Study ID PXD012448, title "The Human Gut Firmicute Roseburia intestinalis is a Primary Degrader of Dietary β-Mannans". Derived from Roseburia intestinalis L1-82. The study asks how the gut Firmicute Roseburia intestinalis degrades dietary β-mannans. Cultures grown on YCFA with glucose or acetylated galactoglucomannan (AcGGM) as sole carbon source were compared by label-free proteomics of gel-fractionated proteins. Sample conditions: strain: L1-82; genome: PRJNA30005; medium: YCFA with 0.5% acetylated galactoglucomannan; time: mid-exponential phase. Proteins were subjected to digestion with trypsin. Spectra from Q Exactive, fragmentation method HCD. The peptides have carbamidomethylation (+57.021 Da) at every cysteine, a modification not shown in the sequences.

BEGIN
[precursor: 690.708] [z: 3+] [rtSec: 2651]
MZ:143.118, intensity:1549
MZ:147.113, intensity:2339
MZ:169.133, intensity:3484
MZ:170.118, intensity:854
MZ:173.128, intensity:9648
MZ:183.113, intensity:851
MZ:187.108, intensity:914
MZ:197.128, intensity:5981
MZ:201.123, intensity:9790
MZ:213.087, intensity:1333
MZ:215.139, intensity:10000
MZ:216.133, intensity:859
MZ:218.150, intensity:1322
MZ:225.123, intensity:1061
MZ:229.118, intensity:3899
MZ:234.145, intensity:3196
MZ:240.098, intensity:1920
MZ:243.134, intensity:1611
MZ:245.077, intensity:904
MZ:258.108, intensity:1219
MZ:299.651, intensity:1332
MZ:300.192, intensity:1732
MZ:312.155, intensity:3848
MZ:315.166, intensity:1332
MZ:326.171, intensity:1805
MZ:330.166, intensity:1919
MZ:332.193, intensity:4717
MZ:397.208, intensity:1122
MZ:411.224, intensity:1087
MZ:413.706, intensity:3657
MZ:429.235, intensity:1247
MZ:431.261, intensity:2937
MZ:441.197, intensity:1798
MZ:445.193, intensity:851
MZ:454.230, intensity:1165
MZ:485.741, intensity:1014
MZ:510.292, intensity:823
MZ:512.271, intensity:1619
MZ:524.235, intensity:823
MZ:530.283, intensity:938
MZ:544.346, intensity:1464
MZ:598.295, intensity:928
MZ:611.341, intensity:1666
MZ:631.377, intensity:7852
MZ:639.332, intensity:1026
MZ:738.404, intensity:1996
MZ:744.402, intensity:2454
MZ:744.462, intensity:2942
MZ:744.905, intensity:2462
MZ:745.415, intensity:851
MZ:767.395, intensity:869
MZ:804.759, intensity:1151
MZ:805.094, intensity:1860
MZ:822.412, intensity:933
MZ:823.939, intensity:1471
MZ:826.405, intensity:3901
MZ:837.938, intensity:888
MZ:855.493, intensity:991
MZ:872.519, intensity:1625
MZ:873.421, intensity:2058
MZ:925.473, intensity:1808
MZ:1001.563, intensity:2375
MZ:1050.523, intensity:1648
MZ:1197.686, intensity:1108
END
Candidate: TVVETVEDPVEQISLVNAK
Conf.: very high
Elemental formula: C90H152N22O33; Matched intensity: 64%; Cleavages seen: 14 of 18; Taxon: Roseburia intestinalis; Precursor neutral mass: 2069.102 Da; Order taken from the database: T1-V2, V6-D8, P9-V10
Assignments: 147.113: y1 | 218.150: y2 | 332.193: y3 | 431.261: y4 | 216.133: y4^2+ | 544.346: y5 | 631.377: y6 | 744.462: y7 | 872.519: y8 | 1001.563: y9 | 1197.686: y11 | 201.123: b2 | 300.192: b3 | 429.235: b4 | 530.283: b5 | 873.421: b8 | 315.166: y3-NH3 | 855.493: y8-NH3 | 183.113: b2-H2O | 411.224: b4-H2O | 512.271: b5-H2O | 611.341: b6-H2O | 173.128: a2 | 169.133: int. PV-CO | 197.128: int. PV | 213.087: int. DP | 229.118: int. VE | 240.098: int. EQ-H2O | 245.077: int. ED | 258.108: int. EQ | 312.155: int. DPV | 326.171: int. PVE | 330.166: int. VET | 441.197: int. VEDP | 445.193: int. TVED | 454.230: int. PVEQ